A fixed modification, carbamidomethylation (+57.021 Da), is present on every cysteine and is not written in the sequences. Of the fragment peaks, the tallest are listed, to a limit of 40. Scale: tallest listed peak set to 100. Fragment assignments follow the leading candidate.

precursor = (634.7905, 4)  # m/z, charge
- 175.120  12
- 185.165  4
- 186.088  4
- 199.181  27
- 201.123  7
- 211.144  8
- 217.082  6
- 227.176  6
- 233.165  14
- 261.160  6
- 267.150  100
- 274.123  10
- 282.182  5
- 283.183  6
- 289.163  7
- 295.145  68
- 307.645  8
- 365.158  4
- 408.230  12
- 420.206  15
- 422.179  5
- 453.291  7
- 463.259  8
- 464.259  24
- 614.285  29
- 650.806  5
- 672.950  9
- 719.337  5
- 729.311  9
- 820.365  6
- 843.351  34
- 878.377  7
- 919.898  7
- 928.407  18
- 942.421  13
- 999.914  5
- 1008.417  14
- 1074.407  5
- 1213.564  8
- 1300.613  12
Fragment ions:
175.120: y1
199.181: int IL-CO
217.082: int TD
227.176: int IL
233.165: int FI-CO
261.160: int FI
267.150: a2
274.123: int LC
289.163: y2
295.145: b2
307.645: y5²⁺
365.158: y6²⁺
408.230: b3
420.206: y3
422.179: y7²⁺
614.285: y5
650.806: y12²⁺
719.337: y13²⁺
729.311: y6
820.365: y15²⁺
843.351: y7
919.898: y17-NH3²⁺
928.407: y17²⁺
942.421: y8
999.914: y18-NH3²⁺
1008.417: y18²⁺
1213.564: y11
1300.613: y12
Leading candidate: FFILCTDDSHSGTLVNDGHMNR
Probability: 99%
Could also be: none in contention
Molecular formula: C107H162N32O36S2; Precursor mass error: +2.3 ppm; Intensity explained: 83%; Cleavages seen: 15 of 21; Source protein: Adenine deaminase (ade, A1B5X6); Protein positions: 284-305; Taxon: Paracoccus denitrificans; Order not shown by the fragments: T6-D7, D8-S9, G12-L14, G18-H19

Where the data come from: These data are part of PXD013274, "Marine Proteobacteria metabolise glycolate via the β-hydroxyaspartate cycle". Source organism: Paracoccus denitrificans PD1222. The sample: strain: PD1222; material: cells; time: mid-exponential phase; extract: SDS lysate, tryptic peptides (SP3). Proteins were subjected to digestion with trypsin. Source instrument: Q Exactive.